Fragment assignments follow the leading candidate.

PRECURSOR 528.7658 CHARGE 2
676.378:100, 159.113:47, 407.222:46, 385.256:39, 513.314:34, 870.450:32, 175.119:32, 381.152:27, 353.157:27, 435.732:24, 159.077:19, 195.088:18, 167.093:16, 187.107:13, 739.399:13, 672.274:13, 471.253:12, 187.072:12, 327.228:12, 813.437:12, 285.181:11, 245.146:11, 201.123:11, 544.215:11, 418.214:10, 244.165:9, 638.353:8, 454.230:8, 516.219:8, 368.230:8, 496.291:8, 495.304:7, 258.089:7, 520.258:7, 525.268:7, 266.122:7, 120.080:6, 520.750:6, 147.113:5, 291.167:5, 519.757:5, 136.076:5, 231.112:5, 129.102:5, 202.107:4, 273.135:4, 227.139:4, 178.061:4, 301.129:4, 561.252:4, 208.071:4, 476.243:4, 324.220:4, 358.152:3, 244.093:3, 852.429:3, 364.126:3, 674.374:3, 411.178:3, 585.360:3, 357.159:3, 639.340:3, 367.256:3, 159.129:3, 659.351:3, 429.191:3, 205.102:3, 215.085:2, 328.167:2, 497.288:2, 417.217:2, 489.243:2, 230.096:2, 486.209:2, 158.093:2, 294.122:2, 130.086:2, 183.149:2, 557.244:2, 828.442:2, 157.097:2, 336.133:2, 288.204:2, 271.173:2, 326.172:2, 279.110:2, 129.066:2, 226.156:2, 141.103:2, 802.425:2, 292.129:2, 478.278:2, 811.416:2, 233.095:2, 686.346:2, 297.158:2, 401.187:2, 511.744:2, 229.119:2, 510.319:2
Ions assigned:
175.119  y1
288.204  y2
385.256  y3
513.314  y4
676.378  y5
813.437  y6
407.222  y6(2+)
870.450  y7
435.732  y7(2+)
471.253  y8(2+)
187.072  b2
244.093  b3
381.152  b4
544.215  b5
672.274  b6
158.093  y1-NH3
271.173  y2-NH3
368.230  y3-NH3
495.304  y4-H2O
496.291  y4-NH3
659.351  y5-NH3
159.077  a2
353.157  a4
516.219  a5
519.757  parent-H2O(2+)
129.066  internal-AG
167.093  internal-GH-CO
195.088  internal-GH
266.122  internal-AGH
273.135  internal-HY-CO
292.129  internal-YQ
301.129  internal-HY
358.152  internal-GHY
429.191  internal-HYQ
486.209  internal-GHYQ
136.076  imm(Y)
Candidate: DAGHYQPLR, probability 99%
Calculated monoisotopic mass: 1055.5148 Da
Error: +2.1 ppm
Matched intensity: 64%
Protein match: 23S rRNA (guanine(745)-N(1))-methyltransferase (rlmA, P36999)
Organism: Escherichia coli
Precursor neutral mass: 1055.517 Da
Order not fixed by the main ion series: none

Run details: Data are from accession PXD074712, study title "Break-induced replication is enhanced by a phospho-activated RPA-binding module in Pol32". The study covers Escherichia coli and Saccharomyces cerevisiae. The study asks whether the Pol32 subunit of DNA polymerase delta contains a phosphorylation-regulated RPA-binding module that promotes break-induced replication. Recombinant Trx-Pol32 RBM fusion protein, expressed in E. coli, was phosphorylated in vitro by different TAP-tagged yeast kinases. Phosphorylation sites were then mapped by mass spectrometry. The sample: material: recombinant Trx-Pol32 RBM (aa 248-264) fusion protein expressed in E. coli; treatment: in vitro kinase reaction with TAP-tagged Cdc5. The peptides come from proteins digested with trypsin. Fragment spectra were generated by HCD and measured on Orbitrap Exploris 480.